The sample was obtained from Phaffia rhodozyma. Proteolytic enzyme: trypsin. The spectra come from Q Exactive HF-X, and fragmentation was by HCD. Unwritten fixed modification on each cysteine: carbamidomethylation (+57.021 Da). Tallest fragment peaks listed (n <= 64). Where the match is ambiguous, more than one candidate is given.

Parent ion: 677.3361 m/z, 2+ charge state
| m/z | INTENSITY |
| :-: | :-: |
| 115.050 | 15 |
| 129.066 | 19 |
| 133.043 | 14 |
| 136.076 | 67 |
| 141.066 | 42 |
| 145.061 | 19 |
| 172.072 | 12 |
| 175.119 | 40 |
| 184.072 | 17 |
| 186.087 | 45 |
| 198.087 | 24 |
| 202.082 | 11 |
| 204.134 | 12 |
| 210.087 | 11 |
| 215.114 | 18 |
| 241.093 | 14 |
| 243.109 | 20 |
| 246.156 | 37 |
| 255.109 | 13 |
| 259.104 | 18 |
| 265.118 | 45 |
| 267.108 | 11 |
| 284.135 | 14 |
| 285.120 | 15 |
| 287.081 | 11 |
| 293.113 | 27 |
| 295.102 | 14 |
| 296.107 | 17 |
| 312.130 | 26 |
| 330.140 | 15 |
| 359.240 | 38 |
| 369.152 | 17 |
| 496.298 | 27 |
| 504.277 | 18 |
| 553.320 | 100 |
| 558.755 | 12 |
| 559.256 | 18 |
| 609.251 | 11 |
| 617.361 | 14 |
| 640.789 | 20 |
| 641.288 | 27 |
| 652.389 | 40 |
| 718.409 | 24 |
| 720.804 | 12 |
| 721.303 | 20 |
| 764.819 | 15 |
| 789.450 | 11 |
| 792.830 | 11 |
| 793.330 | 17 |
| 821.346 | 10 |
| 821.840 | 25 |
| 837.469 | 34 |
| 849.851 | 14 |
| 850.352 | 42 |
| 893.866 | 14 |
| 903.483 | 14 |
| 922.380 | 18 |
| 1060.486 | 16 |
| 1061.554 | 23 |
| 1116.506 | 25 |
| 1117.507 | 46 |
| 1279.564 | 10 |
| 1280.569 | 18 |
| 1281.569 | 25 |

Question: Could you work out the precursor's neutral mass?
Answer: Result 1352.658 Da; calc: (m/z − 1.00728) × 2.

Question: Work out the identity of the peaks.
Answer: y2 +GK (204.134), y6 (504.277), y7 +L (617.361), y8 +T (718.409), y9 +A (789.450), y10 +N (903.483), y12 +GT (1061.554), b2 +YE (293.113), a2 (265.118), imm. Y (136.076)

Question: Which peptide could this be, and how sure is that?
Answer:
1) YEGTNATLGTAAGK 99%

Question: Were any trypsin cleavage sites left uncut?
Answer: No missed sites.

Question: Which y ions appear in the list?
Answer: y2, y6, y7, y8, y9, y10 and y12.

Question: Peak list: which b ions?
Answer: b2.